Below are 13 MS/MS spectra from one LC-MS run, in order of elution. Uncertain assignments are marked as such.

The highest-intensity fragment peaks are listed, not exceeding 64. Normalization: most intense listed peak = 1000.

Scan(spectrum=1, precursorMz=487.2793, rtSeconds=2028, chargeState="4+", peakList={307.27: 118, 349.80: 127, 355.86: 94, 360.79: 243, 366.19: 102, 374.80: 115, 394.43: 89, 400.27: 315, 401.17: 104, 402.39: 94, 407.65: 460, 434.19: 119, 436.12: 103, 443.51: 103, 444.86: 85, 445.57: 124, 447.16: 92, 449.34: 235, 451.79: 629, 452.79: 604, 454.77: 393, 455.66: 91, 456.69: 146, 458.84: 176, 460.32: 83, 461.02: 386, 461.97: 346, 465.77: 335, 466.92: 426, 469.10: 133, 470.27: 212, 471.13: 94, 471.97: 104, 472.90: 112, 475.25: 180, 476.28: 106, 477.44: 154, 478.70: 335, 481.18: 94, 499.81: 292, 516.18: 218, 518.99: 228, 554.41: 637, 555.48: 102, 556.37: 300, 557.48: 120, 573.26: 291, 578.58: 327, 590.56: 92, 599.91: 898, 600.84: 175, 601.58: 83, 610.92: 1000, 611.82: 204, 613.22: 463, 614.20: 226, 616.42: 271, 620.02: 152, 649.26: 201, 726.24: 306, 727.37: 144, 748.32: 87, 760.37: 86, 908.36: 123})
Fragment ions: y4 (516.18), y5 +G (573.26), y8 +PTH (908.36), y8^2 (454.77), y9^2 +K (518.99), y10^2 +A (554.41), y11^2 +L (610.92), y11^3 (407.65), b5 (613.22), b5^2 (307.27), b6 +L (726.24), b5 iso1 (614.20), b6 iso1 (727.37)
Possible identities:
- (+57.02)-LRDNGLLAKPTHGDIIR	55%
- LRD(+57.02)NGLLAKPTHGDIIR	20%
- something unlisted	25%
Positional isomers that this scan does not fully resolve.
Measured neutral mass: 1945.088 Da

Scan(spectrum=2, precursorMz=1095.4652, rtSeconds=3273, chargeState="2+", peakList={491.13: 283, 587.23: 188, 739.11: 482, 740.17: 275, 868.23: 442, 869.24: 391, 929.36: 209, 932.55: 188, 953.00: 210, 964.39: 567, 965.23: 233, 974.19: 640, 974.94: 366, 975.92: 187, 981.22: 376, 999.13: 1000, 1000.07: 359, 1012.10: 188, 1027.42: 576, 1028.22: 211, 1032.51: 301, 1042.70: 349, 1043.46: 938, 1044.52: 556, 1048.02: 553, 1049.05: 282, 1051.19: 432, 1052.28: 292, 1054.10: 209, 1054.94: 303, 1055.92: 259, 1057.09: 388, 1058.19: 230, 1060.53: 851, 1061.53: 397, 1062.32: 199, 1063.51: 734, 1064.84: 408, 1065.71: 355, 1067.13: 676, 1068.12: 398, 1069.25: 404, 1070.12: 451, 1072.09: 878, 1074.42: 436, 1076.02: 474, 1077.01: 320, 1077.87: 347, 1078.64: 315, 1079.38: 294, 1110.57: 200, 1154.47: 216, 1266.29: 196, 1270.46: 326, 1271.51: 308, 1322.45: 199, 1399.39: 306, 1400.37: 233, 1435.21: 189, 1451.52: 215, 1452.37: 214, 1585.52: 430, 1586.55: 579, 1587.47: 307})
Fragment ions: y4 (491.13), y6 +TM(+15.99) (739.11), y7 +E (868.23), y8 +L (981.22), y9 +E (1110.57), y10 +C(+57.02) (1270.46), y11 +E (1399.39), y13 +GE (1585.52), b11 (1322.45), b12 +E (1451.52), b5-H2O (587.23), y6 iso1 (740.17), y10 iso1 (1271.51), y11 iso1 (1400.37), b12 iso1 (1452.37)
Possible identities:
- NEFTLGEEC(+57.02)ELETM(+15.99)TGE(+57.02)K	65%
- NEFTLGEEC(+57.02)ELETM(+15.99)TGEK(+57.02)	5%
- something unlisted	30%
Positional isomers that this scan does not fully resolve.
Measured neutral mass: 2188.916 Da

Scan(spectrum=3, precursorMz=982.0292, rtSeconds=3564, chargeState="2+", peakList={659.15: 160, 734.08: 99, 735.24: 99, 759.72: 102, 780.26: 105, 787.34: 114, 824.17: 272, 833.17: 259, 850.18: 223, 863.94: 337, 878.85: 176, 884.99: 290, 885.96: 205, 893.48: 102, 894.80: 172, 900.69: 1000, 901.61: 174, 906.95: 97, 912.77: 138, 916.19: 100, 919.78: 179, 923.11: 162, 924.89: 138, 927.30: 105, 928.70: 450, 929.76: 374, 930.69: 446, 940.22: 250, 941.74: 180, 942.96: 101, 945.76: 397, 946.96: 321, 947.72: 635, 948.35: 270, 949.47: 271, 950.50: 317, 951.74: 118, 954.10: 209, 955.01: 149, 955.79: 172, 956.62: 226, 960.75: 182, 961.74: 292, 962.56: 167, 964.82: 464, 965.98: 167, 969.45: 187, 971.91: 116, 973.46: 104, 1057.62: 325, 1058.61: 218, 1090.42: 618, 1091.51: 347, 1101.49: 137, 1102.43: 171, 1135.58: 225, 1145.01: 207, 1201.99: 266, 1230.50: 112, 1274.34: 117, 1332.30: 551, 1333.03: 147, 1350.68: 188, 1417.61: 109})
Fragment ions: y7 (787.34), y8 +I (900.69), y10 +SN (1101.49), b9 (949.47), b13 (1417.61), y8 iso1 (901.61)
Possible identities:
- (+57.02)-IGTIYEGASNIQLNTIAK	40%
- something unlisted	60%
Measured neutral mass: 1962.044 Da

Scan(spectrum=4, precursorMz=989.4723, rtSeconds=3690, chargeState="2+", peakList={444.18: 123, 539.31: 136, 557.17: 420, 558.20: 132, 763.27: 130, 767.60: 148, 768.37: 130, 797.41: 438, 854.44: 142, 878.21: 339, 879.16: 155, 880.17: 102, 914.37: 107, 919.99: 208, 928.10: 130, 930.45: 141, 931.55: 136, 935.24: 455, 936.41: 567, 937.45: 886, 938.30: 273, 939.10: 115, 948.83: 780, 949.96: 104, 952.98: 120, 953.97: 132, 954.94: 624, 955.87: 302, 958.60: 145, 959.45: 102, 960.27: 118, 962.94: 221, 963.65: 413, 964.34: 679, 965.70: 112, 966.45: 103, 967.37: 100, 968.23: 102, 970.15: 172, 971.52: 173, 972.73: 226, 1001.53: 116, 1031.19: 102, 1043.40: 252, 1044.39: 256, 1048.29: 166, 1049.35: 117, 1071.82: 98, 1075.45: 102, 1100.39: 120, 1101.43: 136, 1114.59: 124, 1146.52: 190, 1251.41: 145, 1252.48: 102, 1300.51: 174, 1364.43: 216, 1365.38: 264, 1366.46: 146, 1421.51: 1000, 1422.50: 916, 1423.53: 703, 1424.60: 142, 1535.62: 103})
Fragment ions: y7 (935.24), y8 +I (1048.29), y11 +PLY (1421.51), y16^2 (953.97), b5 (444.18), b6 +I (557.17), b9 +PLY (930.45), b10 +I (1043.40), b6-H2O (539.31), b6 iso1 (558.20), y8 iso1 (1049.35), y11 iso1 (1422.50)
Possible identities:
- AGDTVIPLYIPQC(+57.02)GE(+57.02)C(+57.02)K	35%
- something unlisted	65%
Measured neutral mass: 1976.930 Da

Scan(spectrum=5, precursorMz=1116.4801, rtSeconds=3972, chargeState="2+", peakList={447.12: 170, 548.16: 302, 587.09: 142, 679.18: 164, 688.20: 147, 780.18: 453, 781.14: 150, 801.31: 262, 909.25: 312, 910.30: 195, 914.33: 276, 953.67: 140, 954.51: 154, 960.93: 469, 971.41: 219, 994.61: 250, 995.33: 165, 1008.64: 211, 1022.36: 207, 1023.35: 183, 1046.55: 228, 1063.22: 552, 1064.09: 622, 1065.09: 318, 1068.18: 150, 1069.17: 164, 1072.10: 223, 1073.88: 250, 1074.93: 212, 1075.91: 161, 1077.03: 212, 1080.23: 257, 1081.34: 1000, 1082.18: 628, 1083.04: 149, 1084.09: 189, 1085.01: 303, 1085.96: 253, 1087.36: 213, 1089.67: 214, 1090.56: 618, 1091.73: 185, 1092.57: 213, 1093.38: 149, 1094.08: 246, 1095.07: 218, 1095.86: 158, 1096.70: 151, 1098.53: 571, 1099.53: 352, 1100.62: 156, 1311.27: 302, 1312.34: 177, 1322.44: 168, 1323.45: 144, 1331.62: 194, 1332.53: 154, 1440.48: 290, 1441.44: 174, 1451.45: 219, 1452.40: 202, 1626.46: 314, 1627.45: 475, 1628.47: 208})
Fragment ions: y14 (1627.45), b11 (1322.44), b12 +E (1451.45), b11 iso1 (1323.45), b12 iso1 (1452.40), y14 iso1 (1628.47)
Possible identities:
- NEFTLGEEC(+57.02)ELETM(+15.99)TGEKV	55%
- something unlisted	45%
Measured neutral mass: 2230.946 Da

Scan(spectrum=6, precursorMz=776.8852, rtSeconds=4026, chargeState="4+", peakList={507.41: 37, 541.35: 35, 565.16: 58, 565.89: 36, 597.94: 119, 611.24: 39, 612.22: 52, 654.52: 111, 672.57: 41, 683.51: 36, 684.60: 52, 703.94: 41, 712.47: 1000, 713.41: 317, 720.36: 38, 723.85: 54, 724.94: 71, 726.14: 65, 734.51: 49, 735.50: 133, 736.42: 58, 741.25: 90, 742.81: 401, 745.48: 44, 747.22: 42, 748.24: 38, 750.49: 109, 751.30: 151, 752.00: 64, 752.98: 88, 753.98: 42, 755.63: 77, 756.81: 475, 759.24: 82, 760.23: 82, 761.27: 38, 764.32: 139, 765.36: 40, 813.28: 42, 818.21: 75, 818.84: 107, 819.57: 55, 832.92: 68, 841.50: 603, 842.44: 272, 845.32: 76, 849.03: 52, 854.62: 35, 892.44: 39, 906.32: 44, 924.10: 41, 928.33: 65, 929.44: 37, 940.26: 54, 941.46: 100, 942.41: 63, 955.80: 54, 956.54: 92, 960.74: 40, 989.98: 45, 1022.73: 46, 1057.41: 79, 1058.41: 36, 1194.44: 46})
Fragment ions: y7 (928.33), y8 +E (1057.41), y11^2 +FQH (735.50), y13^2 +PD (841.50), b4 (612.22), b5 +E (741.25), b11^2 (712.47), b13^2 +PD (818.84), b9^2 or y9^2 (597.94), y7 iso1 (929.44), y8 iso1 (1058.41)
Possible identities:
- (+57.02)-RREIENLILNDPDFQHEDYNFLTR	70%
- something unlisted	30%
Measured neutral mass: 3103.512 Da

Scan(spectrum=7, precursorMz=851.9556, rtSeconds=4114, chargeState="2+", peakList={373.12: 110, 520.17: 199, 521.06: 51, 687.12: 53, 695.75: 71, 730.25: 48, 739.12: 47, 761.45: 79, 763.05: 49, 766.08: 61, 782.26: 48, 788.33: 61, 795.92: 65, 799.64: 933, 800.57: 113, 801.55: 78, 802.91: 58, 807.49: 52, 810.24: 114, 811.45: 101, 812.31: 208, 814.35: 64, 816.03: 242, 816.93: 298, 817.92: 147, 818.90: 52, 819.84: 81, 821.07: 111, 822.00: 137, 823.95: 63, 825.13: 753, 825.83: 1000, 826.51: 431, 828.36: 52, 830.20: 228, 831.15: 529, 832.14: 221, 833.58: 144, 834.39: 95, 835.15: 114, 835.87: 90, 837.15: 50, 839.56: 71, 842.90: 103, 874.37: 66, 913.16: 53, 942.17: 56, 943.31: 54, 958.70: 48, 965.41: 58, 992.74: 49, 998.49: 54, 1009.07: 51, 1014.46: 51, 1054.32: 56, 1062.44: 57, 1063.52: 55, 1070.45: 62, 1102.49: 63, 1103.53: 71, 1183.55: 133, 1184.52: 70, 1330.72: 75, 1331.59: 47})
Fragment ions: y3 +PEK (373.12), y4 +F (520.17), y6 +QL (761.45), y7 +I (874.37), y9 +EV (1102.49), b7 (730.25), b10 +VIQ (1070.45), b11 +L (1183.55), b12 +F (1330.72), b8-NH3 (812.31), p-H2O^2 (842.90), y4 iso1 (521.06), b11 iso1 (1184.52), b12 iso1 (1331.59)
Possible identities:
- (+57.02)-SQASGIEVIQLFPEK	35%
- something unlisted	65%
Measured neutral mass: 1701.897 Da

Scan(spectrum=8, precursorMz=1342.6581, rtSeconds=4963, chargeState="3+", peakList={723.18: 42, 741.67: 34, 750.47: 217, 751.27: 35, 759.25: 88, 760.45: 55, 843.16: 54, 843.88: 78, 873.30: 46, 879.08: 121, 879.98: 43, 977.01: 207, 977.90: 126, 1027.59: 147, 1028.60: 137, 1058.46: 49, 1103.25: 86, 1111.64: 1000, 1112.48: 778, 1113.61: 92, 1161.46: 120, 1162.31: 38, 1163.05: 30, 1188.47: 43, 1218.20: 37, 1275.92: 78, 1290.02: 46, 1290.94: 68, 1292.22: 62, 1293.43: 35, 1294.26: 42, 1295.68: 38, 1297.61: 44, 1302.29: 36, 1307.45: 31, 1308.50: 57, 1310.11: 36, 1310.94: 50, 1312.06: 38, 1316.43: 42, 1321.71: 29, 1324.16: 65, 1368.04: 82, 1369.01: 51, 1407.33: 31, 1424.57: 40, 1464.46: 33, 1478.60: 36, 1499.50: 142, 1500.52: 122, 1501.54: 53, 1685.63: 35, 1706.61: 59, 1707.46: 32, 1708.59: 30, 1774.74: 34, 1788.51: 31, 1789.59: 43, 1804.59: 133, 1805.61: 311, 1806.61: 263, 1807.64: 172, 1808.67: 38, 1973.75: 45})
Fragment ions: y7 (759.25), y8 +N (873.30), y10 +GQ (1058.46), y14 (1499.50), y14^2 (750.47), y15 +W (1685.63), y16^2 +A (879.08), y18^2 +PV (977.01), y19^2 +T (1027.59), y21^2 +PA (1111.64), y23^2 +NV (1218.20), y26^2 +NAN (1368.04), b11 (1292.22), b16 (1804.59), y22^2 or b10-H2O (1161.46), y7 iso1 (760.45), y14 iso1 (1500.52)
Possible identities:
- (+57.02)-LFATEATSDWLNANNVPATPVAWPSQEGQNPSLSSIR	35%
- something unlisted	65%
Measured neutral mass: 4024.952 Da

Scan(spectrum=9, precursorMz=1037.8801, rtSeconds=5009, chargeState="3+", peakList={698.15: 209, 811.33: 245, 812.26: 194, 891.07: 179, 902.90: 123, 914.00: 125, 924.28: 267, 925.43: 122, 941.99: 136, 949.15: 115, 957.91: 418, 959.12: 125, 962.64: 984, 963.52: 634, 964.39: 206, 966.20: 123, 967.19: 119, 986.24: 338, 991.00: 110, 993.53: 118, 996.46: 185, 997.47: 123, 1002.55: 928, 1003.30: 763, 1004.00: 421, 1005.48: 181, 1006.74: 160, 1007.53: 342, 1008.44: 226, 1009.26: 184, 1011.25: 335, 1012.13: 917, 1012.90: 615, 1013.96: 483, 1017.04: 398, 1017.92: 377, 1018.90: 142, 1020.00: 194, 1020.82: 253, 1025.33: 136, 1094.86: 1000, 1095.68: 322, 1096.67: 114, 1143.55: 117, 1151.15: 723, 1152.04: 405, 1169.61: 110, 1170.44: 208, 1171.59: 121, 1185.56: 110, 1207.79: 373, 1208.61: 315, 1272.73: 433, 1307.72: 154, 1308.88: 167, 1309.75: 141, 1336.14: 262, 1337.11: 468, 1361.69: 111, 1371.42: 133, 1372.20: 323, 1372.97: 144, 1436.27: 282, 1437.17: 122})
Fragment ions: no ion series assigned
Possible identities: unknown
Measured neutral mass: 3110.618 Da

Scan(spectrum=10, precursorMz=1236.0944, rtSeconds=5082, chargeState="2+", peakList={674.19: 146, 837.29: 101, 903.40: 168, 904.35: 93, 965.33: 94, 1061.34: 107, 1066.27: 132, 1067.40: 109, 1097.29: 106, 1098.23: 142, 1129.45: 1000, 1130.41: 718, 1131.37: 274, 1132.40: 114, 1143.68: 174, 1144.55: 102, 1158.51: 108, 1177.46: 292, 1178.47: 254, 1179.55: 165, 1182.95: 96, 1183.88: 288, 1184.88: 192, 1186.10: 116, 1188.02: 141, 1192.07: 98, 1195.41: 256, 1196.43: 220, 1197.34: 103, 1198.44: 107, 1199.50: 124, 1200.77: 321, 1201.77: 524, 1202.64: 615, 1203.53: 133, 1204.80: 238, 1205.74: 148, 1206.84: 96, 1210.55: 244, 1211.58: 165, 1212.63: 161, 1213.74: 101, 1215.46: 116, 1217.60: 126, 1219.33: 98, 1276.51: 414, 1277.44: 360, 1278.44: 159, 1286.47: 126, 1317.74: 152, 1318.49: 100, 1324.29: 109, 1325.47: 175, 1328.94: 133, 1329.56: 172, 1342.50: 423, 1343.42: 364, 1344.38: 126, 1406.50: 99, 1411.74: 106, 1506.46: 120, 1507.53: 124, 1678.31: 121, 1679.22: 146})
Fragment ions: y8 (903.40), y10 +PE (1129.45), y11 +F (1276.51), b6 (674.19), b7 +Y (837.29), b8 +Q (965.33), b10 +TE (1195.41), b11 +F (1342.50), b10-H2O (1177.46), b11-NH3 (1325.47), y8 iso1 (904.35), y10 iso1 (1130.41), b10 iso1 (1196.43), y11 iso1 (1277.44), b11 iso1 (1343.42)
Possible identities:
- (+57.02)-DFLLGAYQTEFPEGPTEQLMK	35%
- something unlisted	65%
Measured neutral mass: 2470.174 Da

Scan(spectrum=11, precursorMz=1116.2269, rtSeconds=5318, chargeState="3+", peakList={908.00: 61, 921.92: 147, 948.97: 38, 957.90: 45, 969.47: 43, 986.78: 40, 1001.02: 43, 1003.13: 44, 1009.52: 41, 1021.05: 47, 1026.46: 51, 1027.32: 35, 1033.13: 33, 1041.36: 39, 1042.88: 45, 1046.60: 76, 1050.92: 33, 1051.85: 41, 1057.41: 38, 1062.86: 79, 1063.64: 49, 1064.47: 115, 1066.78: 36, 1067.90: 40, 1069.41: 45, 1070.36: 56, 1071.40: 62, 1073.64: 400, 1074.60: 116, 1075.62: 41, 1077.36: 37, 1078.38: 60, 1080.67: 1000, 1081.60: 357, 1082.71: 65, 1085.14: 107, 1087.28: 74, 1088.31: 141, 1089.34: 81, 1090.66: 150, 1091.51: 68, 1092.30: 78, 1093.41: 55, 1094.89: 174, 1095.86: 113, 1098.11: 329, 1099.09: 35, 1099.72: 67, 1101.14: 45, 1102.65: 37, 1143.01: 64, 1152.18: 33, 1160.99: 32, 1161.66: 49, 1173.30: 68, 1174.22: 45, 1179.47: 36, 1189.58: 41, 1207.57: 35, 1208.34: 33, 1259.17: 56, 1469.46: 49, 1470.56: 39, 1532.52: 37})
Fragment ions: no ion series assigned
Possible identities: no confident match
Measured neutral mass: 3345.659 Da

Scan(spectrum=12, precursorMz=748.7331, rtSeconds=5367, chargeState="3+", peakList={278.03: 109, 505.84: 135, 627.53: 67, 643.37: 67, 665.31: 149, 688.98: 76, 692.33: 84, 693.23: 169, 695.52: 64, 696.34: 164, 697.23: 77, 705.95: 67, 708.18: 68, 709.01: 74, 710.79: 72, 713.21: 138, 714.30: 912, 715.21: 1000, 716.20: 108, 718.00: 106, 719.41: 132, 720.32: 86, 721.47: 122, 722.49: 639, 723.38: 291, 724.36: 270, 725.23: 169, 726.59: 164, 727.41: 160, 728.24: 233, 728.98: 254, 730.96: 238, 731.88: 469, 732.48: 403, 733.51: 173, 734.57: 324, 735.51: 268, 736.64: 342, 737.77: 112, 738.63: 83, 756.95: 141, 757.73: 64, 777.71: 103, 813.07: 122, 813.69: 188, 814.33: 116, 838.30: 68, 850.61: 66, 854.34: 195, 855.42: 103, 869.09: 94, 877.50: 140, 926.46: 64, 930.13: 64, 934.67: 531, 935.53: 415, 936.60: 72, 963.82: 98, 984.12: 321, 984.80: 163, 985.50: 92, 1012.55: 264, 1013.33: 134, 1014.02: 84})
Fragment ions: y8 (854.34), y9^2 +R (505.84), y12^2 +EML (692.33), y13^2 +E (756.95), y14^2 +L (813.69), y15^2 +Q (877.50), y16^2 +N (934.67), y17^2 +V (984.12), y18^2 +G (1012.55), b2 +(+57.02)-YG (278.03), b6 (732.48), b14^2 (850.61), b6-H2O (714.30), b6-NH3 (715.21), b6-NH3 iso1 (716.20), b6 iso1 (733.51), y8 iso1 (855.42)
Possible identities:
- (+57.02)-YGVNQLEEMLRPLVEAGLR	85%
- something unlisted	15%
Chemical formula: C98H162N28O30S
Intensity explained: 39%
Measured neutral mass: 2243.177 Da

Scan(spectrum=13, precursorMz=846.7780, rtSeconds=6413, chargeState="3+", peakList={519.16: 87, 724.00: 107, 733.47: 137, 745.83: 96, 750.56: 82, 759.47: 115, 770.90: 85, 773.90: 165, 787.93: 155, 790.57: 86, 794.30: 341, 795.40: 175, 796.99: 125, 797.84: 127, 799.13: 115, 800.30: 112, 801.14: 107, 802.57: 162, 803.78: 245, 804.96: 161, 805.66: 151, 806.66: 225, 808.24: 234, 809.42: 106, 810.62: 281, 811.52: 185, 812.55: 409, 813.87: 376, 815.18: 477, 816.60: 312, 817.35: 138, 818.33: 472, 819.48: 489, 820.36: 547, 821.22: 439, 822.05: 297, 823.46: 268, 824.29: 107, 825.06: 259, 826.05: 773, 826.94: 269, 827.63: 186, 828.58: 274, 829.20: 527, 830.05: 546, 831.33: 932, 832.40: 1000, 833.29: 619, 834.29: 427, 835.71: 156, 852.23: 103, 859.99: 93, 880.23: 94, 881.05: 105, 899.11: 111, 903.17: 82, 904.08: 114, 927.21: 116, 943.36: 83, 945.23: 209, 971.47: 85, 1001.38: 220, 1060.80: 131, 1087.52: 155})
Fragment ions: y5 (519.16), y7 +TL (733.47), y8 +S (820.36), b8 (832.40), b14^2 (745.83), b16^2 +DL (859.99), b8 iso1 (833.29)
Possible identities:
- (+57.02)-LGSAADFLLDISETDLSTLTASIK	35%
- something unlisted	65%
Measured neutral mass: 2537.312 Da

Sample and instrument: Sample conditions: material: liver. Proteins were proteolysed with trypsin. Acquired with CID fragmentation. MS2 resolution: low (0.5 m/z tolerance).